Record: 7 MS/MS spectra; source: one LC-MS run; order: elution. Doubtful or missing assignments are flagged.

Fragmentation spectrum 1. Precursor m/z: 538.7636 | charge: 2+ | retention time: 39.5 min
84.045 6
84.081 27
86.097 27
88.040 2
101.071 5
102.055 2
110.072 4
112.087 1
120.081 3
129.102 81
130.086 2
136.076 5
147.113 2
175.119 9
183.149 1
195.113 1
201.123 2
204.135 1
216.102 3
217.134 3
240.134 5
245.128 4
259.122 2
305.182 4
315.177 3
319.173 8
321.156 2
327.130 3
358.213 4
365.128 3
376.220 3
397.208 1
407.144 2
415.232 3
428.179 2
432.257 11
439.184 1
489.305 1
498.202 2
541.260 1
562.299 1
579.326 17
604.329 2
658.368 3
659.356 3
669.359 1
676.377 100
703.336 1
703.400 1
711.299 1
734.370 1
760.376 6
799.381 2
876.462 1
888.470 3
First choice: no peptide assigned

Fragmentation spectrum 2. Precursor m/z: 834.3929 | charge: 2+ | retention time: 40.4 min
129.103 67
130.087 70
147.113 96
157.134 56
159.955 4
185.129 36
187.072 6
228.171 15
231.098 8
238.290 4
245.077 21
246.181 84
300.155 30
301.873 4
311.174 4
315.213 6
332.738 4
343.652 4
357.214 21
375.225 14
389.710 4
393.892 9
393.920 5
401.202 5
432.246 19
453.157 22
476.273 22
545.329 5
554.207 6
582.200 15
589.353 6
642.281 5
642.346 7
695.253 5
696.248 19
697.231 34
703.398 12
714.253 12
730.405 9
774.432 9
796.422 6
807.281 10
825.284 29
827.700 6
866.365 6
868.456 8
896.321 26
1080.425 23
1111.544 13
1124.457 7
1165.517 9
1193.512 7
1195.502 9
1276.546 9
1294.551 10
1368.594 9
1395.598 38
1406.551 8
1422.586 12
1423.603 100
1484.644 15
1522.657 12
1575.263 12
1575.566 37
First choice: unassigned

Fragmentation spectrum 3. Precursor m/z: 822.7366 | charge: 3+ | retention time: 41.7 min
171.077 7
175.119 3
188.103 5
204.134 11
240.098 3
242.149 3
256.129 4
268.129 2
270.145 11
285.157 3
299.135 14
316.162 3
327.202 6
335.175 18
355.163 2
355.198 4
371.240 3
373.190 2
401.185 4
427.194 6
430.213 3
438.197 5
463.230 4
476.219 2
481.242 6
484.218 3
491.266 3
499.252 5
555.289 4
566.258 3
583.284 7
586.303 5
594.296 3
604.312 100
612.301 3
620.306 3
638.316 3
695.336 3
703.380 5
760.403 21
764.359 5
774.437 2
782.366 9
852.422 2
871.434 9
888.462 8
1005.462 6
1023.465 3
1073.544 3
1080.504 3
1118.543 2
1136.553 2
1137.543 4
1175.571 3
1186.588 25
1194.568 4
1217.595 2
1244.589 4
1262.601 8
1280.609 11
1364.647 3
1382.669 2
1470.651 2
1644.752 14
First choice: no peptide assigned

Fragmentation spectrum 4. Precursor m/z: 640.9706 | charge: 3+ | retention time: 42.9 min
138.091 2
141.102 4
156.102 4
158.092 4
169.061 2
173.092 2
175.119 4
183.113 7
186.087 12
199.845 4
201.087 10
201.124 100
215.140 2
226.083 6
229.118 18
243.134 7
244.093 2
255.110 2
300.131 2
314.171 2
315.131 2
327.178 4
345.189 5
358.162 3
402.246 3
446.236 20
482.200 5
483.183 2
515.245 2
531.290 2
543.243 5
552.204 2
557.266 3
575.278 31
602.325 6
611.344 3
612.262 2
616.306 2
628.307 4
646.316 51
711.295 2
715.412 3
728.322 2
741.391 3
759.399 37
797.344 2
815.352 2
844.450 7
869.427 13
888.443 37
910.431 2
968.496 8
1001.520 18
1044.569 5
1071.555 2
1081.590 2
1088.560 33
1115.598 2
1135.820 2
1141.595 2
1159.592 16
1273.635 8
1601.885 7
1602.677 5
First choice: unknown

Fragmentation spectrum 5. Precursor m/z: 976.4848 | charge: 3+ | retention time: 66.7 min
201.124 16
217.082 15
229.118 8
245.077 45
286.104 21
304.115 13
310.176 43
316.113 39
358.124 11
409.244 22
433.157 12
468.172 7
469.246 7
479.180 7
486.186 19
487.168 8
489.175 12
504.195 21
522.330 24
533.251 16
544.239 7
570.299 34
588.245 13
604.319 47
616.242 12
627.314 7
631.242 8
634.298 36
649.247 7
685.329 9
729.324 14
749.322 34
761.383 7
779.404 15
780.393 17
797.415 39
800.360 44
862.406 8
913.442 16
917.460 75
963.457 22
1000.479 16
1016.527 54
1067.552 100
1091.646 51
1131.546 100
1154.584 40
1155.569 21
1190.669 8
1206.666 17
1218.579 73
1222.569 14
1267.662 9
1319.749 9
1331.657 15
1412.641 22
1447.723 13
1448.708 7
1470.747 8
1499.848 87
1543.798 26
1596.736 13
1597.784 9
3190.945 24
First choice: no peptide assigned

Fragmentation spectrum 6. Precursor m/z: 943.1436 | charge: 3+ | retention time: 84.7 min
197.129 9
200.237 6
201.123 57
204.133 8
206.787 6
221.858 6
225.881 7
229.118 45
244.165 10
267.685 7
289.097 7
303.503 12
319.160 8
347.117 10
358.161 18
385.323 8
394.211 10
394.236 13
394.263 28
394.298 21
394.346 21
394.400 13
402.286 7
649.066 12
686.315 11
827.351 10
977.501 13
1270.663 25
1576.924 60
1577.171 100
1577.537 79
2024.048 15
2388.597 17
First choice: unidentified

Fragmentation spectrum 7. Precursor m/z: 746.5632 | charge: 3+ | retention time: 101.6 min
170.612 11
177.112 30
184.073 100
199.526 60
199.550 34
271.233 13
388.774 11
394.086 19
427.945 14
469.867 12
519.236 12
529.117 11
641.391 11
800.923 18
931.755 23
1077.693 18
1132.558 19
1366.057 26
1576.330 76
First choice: no peptide assigned

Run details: The sample is from Schistosoma mansoni. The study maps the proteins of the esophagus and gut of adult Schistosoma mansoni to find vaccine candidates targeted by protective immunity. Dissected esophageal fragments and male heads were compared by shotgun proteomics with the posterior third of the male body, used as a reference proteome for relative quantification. Sample conditions: material: esophageal fragment; time: adult, 45 days after mouse infection. Proteins were subjected to digestion with trypsin.